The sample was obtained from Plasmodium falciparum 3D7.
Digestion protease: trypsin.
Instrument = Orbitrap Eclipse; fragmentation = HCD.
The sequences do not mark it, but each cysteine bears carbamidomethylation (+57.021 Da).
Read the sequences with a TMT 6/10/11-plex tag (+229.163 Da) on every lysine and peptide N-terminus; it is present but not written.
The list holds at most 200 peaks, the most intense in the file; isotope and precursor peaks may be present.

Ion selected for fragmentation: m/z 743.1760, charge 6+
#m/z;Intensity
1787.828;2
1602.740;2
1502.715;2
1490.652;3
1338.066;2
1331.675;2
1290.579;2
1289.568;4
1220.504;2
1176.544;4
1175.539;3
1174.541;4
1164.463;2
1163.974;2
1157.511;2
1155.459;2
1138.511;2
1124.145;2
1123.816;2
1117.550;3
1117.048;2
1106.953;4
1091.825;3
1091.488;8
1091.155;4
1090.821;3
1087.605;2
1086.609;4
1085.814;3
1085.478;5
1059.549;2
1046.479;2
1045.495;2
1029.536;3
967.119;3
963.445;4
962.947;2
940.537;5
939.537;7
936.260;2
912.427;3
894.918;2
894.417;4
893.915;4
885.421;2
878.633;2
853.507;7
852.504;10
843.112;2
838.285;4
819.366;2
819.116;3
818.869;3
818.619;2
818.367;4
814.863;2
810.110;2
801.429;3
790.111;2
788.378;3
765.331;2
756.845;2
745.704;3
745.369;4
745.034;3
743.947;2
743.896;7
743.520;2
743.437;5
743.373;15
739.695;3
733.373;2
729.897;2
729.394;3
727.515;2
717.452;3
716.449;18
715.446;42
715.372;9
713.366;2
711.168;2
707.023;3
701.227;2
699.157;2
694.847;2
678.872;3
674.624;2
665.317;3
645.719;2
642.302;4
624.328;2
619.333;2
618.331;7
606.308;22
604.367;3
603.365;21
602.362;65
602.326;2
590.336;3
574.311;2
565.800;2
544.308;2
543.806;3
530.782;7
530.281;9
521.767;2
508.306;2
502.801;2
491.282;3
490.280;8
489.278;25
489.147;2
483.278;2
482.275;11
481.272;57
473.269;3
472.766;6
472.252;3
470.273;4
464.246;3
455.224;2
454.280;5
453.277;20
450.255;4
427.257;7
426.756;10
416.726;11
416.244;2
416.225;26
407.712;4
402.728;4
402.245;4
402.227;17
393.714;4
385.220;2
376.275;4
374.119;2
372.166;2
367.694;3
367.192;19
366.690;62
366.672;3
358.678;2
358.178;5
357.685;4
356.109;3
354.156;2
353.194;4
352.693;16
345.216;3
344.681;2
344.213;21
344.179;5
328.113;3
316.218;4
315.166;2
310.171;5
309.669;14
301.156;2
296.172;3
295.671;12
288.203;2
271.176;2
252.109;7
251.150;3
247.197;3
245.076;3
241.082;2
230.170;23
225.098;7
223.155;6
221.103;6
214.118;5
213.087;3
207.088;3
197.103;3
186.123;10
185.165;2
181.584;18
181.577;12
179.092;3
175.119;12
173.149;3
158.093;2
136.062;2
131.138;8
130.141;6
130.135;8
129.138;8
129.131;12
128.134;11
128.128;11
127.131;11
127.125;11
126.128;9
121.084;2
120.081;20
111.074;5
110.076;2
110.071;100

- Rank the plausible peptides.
  NHHNVLDAQEKDEEDAEHT[Phospho]EDEEDFSHIISNIR [99%]

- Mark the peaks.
  110.071	Imm-H
111.074	Imm-H M+1
120.081	Imm-F
121.084	Imm-F M+1
126.128	reporter ion
127.125	reporter ion
127.131	reporter ion
128.128	reporter ion
128.134	reporter ion
129.131	reporter ion
129.138	reporter ion
130.135	reporter ion
130.141	reporter ion
131.138	reporter ion
158.093	y1-NH3
175.119	y1
186.123	internal NV-CO
197.103	internal SH-CO
207.088	internal SH-H2O
214.118	internal NV
223.155	internal HI-CO
225.098	internal SH
230.170	whole tag
245.076	internal DE
251.150	internal HI
252.109	internal HN
271.176	y2-NH3
288.203	y2
301.156	b3-NH3++
309.669	b3++
310.171	b3++ M+1
315.166	internal ISN
316.218	a1
344.213	b1
345.216	b1 M+1
354.156	internal FSH-H2O
356.109	internal DEE-H2O
357.685	b4-H2O++
358.178	b4-NH3++
358.678	b4-NH3++ M+1
366.690	b4++
367.192	b4++ M+1
367.694	b4++ M+2
372.166	internal FSH
374.119	internal DEE
385.220	y3-NH3
402.245	y3
407.712	b5-NH3++
416.225	b5++
416.726	b5++ M+1
426.756	y7++
427.257	y7++ M+1
453.277	a2
454.280	a2 M+1
464.246	b2-NH3
470.273	y8++
472.252	y4-NH3
472.766	b6++
473.269	b6++ M+1
481.272	b2
482.275	b2 M+1
483.278	b2 M+2
489.147	internal DEED
489.278	y4
490.280	y4 M+1
491.282	y4 M+2
521.767	b7-NH3++
530.281	b7++
530.782	b7++ M+1
543.806	y9++
544.308	y9++ M+1
565.800	b8++
590.336	a3
602.362	y5
603.365	y5 M+1
604.367	y5 M+2
618.331	b3
619.333	b3 M+1
674.624	y16+++
715.446	y6
716.449	y6 M+1
717.452	y6 M+2
745.034	b15+++
745.369	b15+++ M+1
745.704	b15+++ M+2
852.504	y7
853.507	y7 M+1
893.915	y15-H3PO4++
894.417	y15-H3PO4++ M+1
894.918	y15-H3PO4++ M+2
939.537	y8
940.537	y8 M+1
1059.549	b7
1086.609	y9
1087.605	y9 M+1
1117.048	b15++
1117.550	b15++ M+1

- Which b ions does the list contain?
  b1, b2, b3, b4, b5, b6, b7, b8 and b15.

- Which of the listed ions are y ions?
  y1, y2, y3, y4, y5, y6, y7, y8, y9 and y16.

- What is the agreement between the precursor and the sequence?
  That is an error of -0.3 ppm, since the calculated m/z is 743.1762.

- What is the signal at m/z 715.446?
  The peak at m/z 715.446 comes from y6, that is, the last 6 residues (IISNIR), charge 1+.